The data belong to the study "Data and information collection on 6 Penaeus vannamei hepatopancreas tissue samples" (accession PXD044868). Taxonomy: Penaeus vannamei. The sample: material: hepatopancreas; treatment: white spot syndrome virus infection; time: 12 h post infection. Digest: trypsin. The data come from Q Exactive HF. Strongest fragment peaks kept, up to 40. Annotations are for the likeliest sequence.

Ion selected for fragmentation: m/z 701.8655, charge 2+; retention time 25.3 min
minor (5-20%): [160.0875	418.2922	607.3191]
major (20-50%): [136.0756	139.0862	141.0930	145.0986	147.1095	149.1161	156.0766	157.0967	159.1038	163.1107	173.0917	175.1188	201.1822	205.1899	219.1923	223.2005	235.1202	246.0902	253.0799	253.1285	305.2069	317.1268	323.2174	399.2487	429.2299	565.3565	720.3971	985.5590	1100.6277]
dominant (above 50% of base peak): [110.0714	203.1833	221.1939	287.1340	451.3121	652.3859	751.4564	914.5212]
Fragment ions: 451.3121 [y1+] | 565.3565 [y2+] | 652.3859 [y3+] | 751.4564 [y4+] | 914.5212 [y5+] | 985.5590 [y6+] | 173.0917 [b2+] | 287.1340 [b3+] | 607.3191 [y8-NH3++] | 145.0986 [a2+] | 317.1268 [int. ANM] | 136.0756 [imm Y]
Possible sequences:
- TANMAYVSNK(itraq8) (99%)
Formula: C53[13C]7H99N16[15N]O19S; Precursor error: -4.6 ppm; Intensity explained: 35%; Bonds covered: 8 of 9; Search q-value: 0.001; Order not fixed by the main ion series: T1-A2